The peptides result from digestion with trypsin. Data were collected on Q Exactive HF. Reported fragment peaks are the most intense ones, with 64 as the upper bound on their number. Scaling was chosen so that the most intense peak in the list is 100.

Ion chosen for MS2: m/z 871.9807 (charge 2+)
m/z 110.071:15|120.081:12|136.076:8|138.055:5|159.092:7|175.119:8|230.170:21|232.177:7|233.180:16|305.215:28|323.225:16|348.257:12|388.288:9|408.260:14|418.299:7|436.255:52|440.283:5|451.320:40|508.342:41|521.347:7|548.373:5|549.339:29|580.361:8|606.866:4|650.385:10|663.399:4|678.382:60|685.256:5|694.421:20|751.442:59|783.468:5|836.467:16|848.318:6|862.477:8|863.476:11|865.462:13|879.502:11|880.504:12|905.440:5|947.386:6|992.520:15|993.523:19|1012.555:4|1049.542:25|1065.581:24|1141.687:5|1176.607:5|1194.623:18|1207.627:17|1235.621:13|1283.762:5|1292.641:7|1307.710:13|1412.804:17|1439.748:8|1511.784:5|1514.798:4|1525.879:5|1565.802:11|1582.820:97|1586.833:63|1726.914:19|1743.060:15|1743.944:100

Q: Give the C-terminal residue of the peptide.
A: K, that is, lysine.

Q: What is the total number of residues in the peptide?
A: 9 amino acid residues.

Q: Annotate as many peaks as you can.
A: y1 +K[+304.2071] 451.320; y2 +G 508.342; y3 +W 694.421; y4 +G 751.442; y5 +Q 879.502; y6 +W 1065.581; y7 +E 1194.623; y8 +I 1307.710; b1 +[+304.2071]-M 436.255; b2 +I 549.339; b3 +E 678.382; b5 +WQ 992.520; b6 +G 1049.542; b7 +W 1235.621; b8 +G 1292.641; y5-NH3 862.477; y7-H2O 1176.607; a1 408.260; a2 521.347; a3 650.385; a7 1207.627; parent-NH3^2 863.476; immonium W 159.092; cleaved tag 305.215; y5 13C 880.504; b5 13C 993.523

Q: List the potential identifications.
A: [+304.2071]-MIEWQGWGK[+304.2071]
Match confidence: 99%

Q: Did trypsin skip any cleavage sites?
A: Missed sites: 0.

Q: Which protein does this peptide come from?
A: Protein FAM131B (Fam131b, Q568Z1), residues 85 to 93.

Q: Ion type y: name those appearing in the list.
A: y1, y2, y3, y4, y5, y6, y7 and y8.

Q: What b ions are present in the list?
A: b1, b2, b3, b5, b6, b7 and b8.